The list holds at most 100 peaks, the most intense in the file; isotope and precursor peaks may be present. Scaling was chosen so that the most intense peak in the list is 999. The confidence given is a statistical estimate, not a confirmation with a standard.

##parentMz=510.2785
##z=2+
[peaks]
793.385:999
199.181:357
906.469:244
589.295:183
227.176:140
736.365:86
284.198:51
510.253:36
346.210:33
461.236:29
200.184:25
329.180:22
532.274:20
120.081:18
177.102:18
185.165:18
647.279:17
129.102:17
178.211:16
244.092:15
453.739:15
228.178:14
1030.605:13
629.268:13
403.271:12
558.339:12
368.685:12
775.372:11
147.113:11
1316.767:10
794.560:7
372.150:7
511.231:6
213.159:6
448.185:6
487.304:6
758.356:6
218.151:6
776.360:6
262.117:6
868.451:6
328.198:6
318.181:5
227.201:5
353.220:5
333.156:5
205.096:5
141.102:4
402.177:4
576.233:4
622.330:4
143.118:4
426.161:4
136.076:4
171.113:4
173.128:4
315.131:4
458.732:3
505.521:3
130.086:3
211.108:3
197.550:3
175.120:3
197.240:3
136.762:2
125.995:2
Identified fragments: 147.11 -> y1 +K, 218.15 -> y2 +A, 346.21 -> y3 +Q, 461.24 -> y4 +D, 532.27 -> y5 +A, 589.30 -> y6 +G, 736.37 -> y7 +F, 368.69 -> y7^2, 793.39 -> y8 +G, 906.47 -> y9 +L, 453.74 -> y9^2, 227.18 -> b2 +IL, 284.20 -> b3 +G, 129.10 -> y1-H2O, 130.09 -> y1-NH3, 328.20 -> y3-H2O, 329.18 -> y3-NH3, 775.37 -> y8-H2O, 776.36 -> y8-NH3, 199.18 -> a2, 143.12 -> int(LG-CO), 171.11 -> int(LG), 177.10 -> int(GF-CO), 205.10 -> int(GF), 244.09 -> int(DQ), 262.12 -> int(GFG), 315.13 -> int(ADQ), 318.18 -> int(LGF), 333.16 -> int(GFGA), 372.15 -> int(GADQ), 120.08 -> imm. F, 200.18 -> a2 13C, 228.18 -> b2 13C
Possible identities:
* ILGFGADQAK	99%
Backbone bonds with an ion: 9 of 9
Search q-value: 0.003
Observed mass: 1018.542 Da
Termini: one end was not made by the enzyme

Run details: Species in the dataset: Spodoptera frugiperda and Trichoplusia ni. The proteins were cleaved with trypsin. Processing: isotope clusters collapsed and converted to charge 1; other peaks left as measured.